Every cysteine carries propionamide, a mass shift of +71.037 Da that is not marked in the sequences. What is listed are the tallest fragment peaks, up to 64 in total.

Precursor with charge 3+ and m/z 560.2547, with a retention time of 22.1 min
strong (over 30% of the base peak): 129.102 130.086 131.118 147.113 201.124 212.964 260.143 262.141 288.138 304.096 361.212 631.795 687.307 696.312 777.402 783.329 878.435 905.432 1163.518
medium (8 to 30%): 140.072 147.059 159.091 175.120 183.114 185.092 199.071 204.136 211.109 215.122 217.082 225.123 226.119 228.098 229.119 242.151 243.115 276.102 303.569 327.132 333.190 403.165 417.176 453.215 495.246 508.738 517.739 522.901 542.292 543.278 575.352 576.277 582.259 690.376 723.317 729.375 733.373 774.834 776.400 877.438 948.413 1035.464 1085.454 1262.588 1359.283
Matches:
* LCEVEEGDKEDVDK [high, 99%]
Elemental formula: C68H111N17O30S; Monoisotopic mass: 1677.7403 Da; Precursor mass error: +1.1 ppm; Explained intensity: 56%; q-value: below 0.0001; Protein match: Aldehyde dehydrogenase 1A1 (ALDH1A1, P48644); Taxon: Bos taurus; Neutral mass: 1677.742 Da
Matched peaks:
* 129.102 = y1-H2O
* 130.086 = y1-NH3
* 147.113 = y1
* 201.124 = internal EV-CO
* 211.109 = internal EV-H2O
* 229.119 = internal EV
* 260.143 = a2
* 262.141 = y2
* 276.102 = internal CE-CO
* 288.138 = b2
* 304.096 = internal CE
* 361.212 = y3
* 403.165 = internal CEV
* 417.176 = b3
* 453.215 = y8^2+
* 508.738 = y9-H2O^2+
* 517.739 = y9^2+
* 582.259 = y10^2+
* 631.795 = y11^2+
* 687.307 = y12-H2O^2+
* 696.312 = y12^2+
* 733.373 = y6
* 774.834 = y13-NH3^2+
* 783.329 = y13^2+
* 905.432 = y8
* 1163.518 = y10
* 1262.588 = y11

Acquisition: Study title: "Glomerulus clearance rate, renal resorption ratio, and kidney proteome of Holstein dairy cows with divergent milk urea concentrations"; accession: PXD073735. Sample source (organism): Bos taurus. Sample conditions: strain: German Holstein; material: kidney cortex and medulla; medium: total mixed ration, 15% crude protein. The protease used was trypsin. The experiment used Q Exactive HF as its mass spectrometer.